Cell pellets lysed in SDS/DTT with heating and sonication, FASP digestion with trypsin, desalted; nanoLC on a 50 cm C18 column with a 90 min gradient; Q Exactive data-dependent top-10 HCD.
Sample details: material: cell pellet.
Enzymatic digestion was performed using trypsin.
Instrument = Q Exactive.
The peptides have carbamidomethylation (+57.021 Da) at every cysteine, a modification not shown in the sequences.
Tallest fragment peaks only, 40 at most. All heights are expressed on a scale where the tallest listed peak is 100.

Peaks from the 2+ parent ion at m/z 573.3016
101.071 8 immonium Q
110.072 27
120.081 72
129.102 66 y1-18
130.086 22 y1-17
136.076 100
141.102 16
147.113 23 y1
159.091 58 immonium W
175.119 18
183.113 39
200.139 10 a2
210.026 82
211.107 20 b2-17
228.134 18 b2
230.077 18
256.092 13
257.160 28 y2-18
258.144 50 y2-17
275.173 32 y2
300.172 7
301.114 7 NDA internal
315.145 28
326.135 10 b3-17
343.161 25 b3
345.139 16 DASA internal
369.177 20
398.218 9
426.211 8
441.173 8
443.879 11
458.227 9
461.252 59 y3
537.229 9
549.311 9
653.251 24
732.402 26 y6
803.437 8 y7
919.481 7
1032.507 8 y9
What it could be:
#1 INDASALWQK 99%
Calculated mass: 1144.5877 Da; Mass error: +0.8 ppm; Matched intensity: 48%; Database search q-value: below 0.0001; Stretches of unproven order: S5-L7